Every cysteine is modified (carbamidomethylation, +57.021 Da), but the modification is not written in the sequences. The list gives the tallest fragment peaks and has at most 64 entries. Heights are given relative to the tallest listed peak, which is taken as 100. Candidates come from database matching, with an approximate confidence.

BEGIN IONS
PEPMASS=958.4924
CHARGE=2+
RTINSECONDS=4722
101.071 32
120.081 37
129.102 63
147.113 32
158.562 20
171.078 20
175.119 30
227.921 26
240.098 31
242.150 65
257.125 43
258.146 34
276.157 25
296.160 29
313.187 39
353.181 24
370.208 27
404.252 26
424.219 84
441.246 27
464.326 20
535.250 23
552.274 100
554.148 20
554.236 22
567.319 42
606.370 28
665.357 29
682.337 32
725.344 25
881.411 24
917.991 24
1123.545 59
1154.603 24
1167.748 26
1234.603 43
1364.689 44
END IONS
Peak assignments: 147.113 -> y1, 276.157 -> y2, 404.252 -> y3, 567.319 -> y4, 682.337 -> y5, 1123.545 -> y9, 1364.689 -> y11, 296.160 -> b3, 424.219 -> b4, 552.274 -> b5, 665.357 -> b6, 129.102 -> y1-H2O, 258.146 -> y2-H2O, 1234.603 -> y10-NH3, 535.250 -> b5-NH3, 242.150 -> internal LQ, 257.125 -> internal QQ, 313.187 -> internal ALQ, 370.208 -> internal LQQ, 441.246 -> internal ALQQ, 101.071 -> Imm-Q
Candidates, best first:
1. [Gln->pyro-Glu]-QALQQLQAQLEDYKEK - 0.99
Theoretical neutral mass: 1914.9687 Da
Intensity explained: 69%
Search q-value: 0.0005
Source protein: Cingulin (CGN, Q9P2M7)
Location: 867-882
Neutral mass: 1914.970 Da
Residues whose order the peaks leave open: Q1-L3, A8-E11

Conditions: This one is from Homo sapiens. Sample details: strain: VCaP; material: prostate cancer cell line. Peptides were generated by digestion with trypsin. Acquired on Q Exactive Plus with HCD.